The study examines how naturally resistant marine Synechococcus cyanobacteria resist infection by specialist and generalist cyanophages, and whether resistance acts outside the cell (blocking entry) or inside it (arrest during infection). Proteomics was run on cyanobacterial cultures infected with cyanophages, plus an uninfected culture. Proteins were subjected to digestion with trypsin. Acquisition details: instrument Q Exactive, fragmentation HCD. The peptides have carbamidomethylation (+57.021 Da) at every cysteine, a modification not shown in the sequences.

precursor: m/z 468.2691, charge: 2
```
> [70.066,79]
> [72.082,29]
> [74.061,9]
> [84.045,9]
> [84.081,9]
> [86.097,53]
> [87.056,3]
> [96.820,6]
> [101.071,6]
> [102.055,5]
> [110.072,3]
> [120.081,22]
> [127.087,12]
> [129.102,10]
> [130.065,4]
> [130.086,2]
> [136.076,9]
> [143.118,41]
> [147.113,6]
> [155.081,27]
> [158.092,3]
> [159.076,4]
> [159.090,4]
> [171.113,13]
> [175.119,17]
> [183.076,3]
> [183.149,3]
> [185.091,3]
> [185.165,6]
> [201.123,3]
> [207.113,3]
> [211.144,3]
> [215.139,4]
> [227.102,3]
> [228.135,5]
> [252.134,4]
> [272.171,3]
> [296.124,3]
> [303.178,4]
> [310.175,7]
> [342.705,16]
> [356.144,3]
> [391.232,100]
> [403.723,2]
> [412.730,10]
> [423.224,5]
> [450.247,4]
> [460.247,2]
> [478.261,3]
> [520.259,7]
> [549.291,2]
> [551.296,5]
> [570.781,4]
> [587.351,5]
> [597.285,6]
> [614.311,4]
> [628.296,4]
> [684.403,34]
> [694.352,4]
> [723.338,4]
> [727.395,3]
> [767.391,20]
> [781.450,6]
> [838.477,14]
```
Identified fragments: 70.066 (P immonium), 72.082 (V immonium), 84.045 (E-18 immonium), 86.097 (L/I immonium), 102.055 (E immonium), 127.087 (a2), 155.081 (b2), 158.092 (y1-17), 175.119 (y1), 252.134 (b3), 342.705 (y6^2), 391.232 (y7^2), 587.351 (y5), 684.403 (y6), 781.450 (y7), 838.477 (y8)
Rank 1: PGPPAEIVR
Estimated probability: 0.98
Molecular formula: C42H70N12O12 | Theoretical neutral mass: 934.5236 Da | Mass error: +0.0 ppm | Matched intensity: 58% | Observed mass: 934.524 Da | Stretches of unproven order: A5-V8